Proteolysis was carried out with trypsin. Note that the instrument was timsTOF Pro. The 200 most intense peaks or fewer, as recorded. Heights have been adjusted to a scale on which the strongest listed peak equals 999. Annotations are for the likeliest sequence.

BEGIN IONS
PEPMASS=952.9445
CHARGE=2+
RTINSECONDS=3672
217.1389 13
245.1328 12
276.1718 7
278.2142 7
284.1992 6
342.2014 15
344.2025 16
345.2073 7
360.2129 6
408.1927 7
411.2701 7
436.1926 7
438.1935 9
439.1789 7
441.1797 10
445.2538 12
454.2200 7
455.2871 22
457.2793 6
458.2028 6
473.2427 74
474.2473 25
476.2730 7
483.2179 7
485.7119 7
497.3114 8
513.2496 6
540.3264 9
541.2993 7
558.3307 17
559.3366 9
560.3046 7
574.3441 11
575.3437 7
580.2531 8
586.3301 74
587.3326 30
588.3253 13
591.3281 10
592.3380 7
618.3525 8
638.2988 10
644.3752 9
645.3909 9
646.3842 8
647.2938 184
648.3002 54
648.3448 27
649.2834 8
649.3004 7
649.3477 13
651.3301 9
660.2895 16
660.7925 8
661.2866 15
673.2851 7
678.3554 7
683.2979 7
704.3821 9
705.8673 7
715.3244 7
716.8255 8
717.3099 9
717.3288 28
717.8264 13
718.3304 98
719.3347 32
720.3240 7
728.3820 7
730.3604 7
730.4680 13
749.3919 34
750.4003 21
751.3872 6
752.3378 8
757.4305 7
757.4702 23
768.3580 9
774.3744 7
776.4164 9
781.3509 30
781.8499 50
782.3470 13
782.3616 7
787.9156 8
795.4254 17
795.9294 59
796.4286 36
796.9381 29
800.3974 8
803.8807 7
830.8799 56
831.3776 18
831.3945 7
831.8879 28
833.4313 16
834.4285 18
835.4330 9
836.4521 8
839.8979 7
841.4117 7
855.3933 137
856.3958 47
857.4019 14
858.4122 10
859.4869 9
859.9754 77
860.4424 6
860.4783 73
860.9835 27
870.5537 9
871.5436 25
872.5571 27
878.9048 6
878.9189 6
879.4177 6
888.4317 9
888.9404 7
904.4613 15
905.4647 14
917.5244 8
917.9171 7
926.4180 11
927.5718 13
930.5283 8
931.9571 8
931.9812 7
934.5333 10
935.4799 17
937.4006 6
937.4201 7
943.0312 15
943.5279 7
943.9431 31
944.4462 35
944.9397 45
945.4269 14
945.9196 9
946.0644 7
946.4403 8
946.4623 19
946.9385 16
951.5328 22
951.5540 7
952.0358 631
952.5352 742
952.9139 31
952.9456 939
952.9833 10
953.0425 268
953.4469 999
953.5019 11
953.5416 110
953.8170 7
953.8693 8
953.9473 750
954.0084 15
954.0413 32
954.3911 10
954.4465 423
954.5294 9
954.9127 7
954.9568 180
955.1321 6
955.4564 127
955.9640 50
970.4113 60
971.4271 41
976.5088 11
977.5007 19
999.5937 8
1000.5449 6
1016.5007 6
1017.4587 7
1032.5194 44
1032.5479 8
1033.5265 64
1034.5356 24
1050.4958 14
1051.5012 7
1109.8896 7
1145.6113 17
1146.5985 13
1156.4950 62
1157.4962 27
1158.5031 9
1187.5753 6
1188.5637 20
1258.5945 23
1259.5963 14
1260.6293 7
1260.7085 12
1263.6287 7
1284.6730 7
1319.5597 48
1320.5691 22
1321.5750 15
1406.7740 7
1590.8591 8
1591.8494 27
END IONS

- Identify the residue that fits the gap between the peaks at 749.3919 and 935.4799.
  A difference of 186.0880 is observed; it matches tryptophan (W), residue mass 186.0793.

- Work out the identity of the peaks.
  217.1389 (a2) | 245.1328 (b2) | 342.2014 (int(IVE)) | 344.2025 (b3) | 345.2073 (b3 13C) | 436.1926 (y3) | 455.2871 (int(IVEL)) | 473.2427 (b4) | 474.2473 (b4 13C) | 485.7119 (y8 2+) | 558.3307 (a5) | 559.3366 (a5 13C) | 586.3301 (b5) | 587.3326 (b5 13C) | 647.2938 (y5) | 648.3002 (y5 13C) | 649.3004 (y5 13C2) | 660.2895 (y10 2+) | 660.7925 (y10 2+ 13C) | 716.8255 (y11 2+) | 718.3304 (y6) | 719.3347 (y6 13C) | 749.3919 (b6) | 750.4003 (b6 13C) | 781.3509 (y12 2+) | 781.8499 (y12 2+ 13C) | 782.3470 (y12 2+ 13C2) | 830.8799 (y13 2+) | 831.3776 (y13 2+ 13C) | 855.3933 (y7) | 856.3958 (y7 13C) | 857.4019 (y7 13C2) | 858.4122 (y7 13C3) | 878.9048 (y14-NH3 2+) | 935.4799 (b7) | 943.9431 (precursor-H2O 2+) | 944.4462 (precursor-H2O 2+ 13C) | 944.9397 (precursor-H2O 2+ 13C2) | 952.9456 (precursor 2+) | 953.4469 (precursor 2+ 13C) | 970.4113 (y8) | 1050.4958 (b8) | 1051.5012 (b8 13C) | 1156.4950 (y9) | 1157.4962 (y9 13C) | 1158.5031 (y9 13C2) | 1258.5945 (b10) | 1259.5963 (b10 13C) | 1319.5597 (y10) | 1320.5691 (y10 13C) | 1321.5750 (y10 13C2)

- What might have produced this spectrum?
  * MIVELYWDHAPNTC(+57.02)R	near certain, 99%
Likely interfering peptide: ALKPSFLIGAAGQGPAFTR, charge 2, m/z 951.54; its peaks: 497.3114 (b5) | 591.3281 (y5) | 644.3752 (b6) | 648.3448 (y6) | 833.4313 (y8) | 904.4613 (y9) | 927.5718 (b9) | 1032.5194 (y11) | 1145.6113 (y12)